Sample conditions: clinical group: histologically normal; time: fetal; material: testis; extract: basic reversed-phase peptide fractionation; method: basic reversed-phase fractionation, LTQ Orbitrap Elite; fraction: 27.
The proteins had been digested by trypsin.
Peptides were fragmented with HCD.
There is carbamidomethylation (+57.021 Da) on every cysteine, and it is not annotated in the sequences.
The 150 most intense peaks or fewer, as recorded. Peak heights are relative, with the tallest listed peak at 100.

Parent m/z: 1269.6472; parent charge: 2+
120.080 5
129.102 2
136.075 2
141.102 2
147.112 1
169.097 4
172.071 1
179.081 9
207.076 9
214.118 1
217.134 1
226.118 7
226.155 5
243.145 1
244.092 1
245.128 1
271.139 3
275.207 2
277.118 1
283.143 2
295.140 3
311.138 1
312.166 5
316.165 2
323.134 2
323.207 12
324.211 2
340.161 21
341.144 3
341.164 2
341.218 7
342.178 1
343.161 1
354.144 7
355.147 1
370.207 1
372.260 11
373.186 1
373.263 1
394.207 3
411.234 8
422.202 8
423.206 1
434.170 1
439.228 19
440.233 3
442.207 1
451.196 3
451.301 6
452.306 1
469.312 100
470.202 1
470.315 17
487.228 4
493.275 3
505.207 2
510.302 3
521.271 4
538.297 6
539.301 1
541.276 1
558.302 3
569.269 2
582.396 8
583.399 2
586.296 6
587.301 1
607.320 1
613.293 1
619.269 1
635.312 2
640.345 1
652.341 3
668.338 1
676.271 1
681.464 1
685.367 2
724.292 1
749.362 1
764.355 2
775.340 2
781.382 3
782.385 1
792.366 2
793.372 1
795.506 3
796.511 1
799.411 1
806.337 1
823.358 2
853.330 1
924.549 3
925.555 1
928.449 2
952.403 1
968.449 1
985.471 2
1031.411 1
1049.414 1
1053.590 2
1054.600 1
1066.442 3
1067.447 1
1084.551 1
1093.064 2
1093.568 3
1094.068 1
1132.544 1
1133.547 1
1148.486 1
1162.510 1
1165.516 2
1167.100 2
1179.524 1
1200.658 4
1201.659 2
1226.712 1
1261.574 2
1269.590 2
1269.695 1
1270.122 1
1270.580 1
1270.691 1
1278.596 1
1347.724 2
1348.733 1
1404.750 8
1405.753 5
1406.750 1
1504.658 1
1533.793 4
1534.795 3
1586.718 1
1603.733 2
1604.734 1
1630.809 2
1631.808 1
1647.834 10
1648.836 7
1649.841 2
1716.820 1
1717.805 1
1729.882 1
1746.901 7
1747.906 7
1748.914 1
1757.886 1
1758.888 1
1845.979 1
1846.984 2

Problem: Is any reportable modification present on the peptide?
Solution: Yes, this peptide has carbamylation on the N-terminus.

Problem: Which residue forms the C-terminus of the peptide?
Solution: Lysine (K)

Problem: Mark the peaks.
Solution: imm F = 120.080, y(1)-H2O = 129.102, imm Y = 136.075, internal PA-CO = 141.102, y(1) = 147.112, internal PA = 169.097, internal GN = 172.071, a(1) = 179.081, b(1) = 207.076, internal NV = 214.118, internal FP-CO = 217.134, internal PAG = 226.118, internal PK = 226.155, internal NE = 244.092, internal FP = 245.128, internal GNV = 271.139, y(2) = 275.207, internal FE = 277.118, internal FPA = 316.165, internal PPK = 323.207, internal PPK iso1 = 324.211, internal PAGN = 340.161, internal PAGN iso1 = 341.164, internal AGNV = 342.178, internal VNE = 343.161, b(2) = 354.144, b(2) iso1 = 355.147, internal GNVV = 370.207, y(3) = 372.260, internal FPAG = 373.186, y(3) iso1 = 373.263, internal PAGNV = 439.228, internal PAGNV iso1 = 440.233, b(3) = 451.196, y(4)-H2O = 451.301, y(4)-H2O iso1 = 452.306, y(4) = 469.312, y(4) iso1 = 470.315, internal PAGNVV = 538.297, internal PAGNVV iso1 = 539.301, y(5) = 582.396, y(5) iso1 = 583.399, b(6)-NH3 = 676.271, y(6) = 681.464, b(7)-NH3 = 775.340, b(7) = 792.366, b(7) iso1 = 793.372, y(7) = 795.506, y(7) iso1 = 796.511, y(8) = 924.549, y(8) iso1 = 925.555, y(9) = 1053.590, y(9) iso1 = 1054.600, y(20)-NH3 2+ = 1084.551, y(20) 2+ = 1093.064, y(20) 2+ iso1 = 1093.568, y(20) 2+ iso2 = 1094.068, y(10) = 1200.658, y(10) iso1 = 1201.659, y(11) = 1347.724, y(11) iso1 = 1348.733, y(12) = 1404.750, y(12) iso1 = 1405.753, y(12) iso2 = 1406.750, y(13) = 1533.793, y(13) iso1 = 1534.795, y(14)-NH3 = 1630.809, y(14)-NH3 iso1 = 1631.808, y(14) = 1647.834, y(14) iso1 = 1648.836, y(14) iso2 = 1649.841, y(15)-NH3 = 1729.882, y(15) = 1746.901, y(15) iso1 = 1747.906, y(15) iso2 = 1748.914, y(16) = 1845.979, y(16) iso1 = 1846.984

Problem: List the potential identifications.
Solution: (carb)-YFPAGNVVNEGFFEENVLPPKK (secure, 99%)

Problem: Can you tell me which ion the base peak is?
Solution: You are looking at y(4) at m/z 469.312, which corresponds to the last 4 residues (PPKK), charge 1+.

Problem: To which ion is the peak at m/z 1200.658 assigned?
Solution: The ion y(10) gives the peak at m/z 1200.658; it corresponds to the last 10 residues (FEENVLPPKK), charge 1+.

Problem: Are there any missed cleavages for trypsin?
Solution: It contains 1, located after K21.